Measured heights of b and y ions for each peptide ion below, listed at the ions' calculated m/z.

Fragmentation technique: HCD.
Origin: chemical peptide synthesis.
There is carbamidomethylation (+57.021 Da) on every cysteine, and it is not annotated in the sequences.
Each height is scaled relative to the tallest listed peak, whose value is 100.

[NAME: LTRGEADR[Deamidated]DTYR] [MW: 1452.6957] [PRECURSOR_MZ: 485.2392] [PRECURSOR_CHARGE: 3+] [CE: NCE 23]
                 mass    Relative intensity            Annotation
               175.12                     5                    y1
               215.14                     4                    b2
               220.12                     4                  y3++
               277.63                     7                  y4++
               279.16                     5                  b5++
               314.67                     7                  b6++
               338.18                    18                    y2
               356.17                     4                  y5++
               371.24                     3                    b3
               372.19                    31                  b7++
               413.69                     2                  y6++
               439.23                    46                    y3
               450.73                     8                  b8++
               508.24                     3                  b9++
               554.26                   100                    y4
               557.30                    17                    b5
               620.29                     4                 y10++
               628.34                    22                    b6
               670.81                     7                 y11++
               711.34                     4                    y5
               743.37                    31                    b7
               826.37                     1                    y6
$$$$

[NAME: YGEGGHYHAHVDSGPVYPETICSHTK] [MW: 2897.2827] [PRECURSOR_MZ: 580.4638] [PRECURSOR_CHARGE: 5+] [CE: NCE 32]
                 mass    Relative intensity            Annotation
               147.11                     4                    y1
               221.09                     9                    b2
               248.16                     8                    y2
               316.64                     4                  y5++
               350.13                     2                    b3
               358.17                    12                 y9+++
               373.19                     3                  y6++
               385.22                     8                    y3
               423.71                     5                  y7++
               441.85                     2                b12+++
               470.87                     1                b13+++
               472.25                    11                    y4
               488.23                     2                  y8++
               489.87                    10                b14+++
               522.22                     6                b15+++
               536.76                    64                  y9++
               555.23                    13                 b10++
               601.24                     5                    b6
               604.77                     6                 b11++
               618.29                    12                 y10++
               632.28                    37                    y5
               662.28                    12                 b12++
               705.79                     5                 b13++
               734.31                   100                 b14++
               745.37                    21                    y6
               764.30                     2                    b7
               782.83                    22                 b15++
               832.37                    52                 b16++
               846.41                    42                    y7
               901.36                     3                    b8
               913.90                     6                 b17++
               972.40                     4                    b9
               975.46                    18                    y8
              1072.51                    27                    y9
              1109.45                     3                   b10
              1235.57                     2                   y10
              1323.55                     1                   b12
              1467.60                     1                   b14
$$$$

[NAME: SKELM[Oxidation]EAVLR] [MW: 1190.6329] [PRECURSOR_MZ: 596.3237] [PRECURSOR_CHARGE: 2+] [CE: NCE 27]
                 mass    Relative intensity            Annotation
               175.12                    17                    y1
               216.13                    72                    b2
               288.20                    14                    y2
               345.18                    36                    b3
               367.70                     2                  y6++
               387.27                     9                    y3
               424.24                     2                  y7++
               458.26                    11                    b4
               458.31                    12                    y4
               552.81                    22                  y9++
               605.30                     6                    b5
               734.39                    35                    y6
               805.38                     4                    b7
               847.47                    52                    y7
               904.44                     8                    b8
               976.51                   100                    y8
              1017.53                     7                    b9
$$$$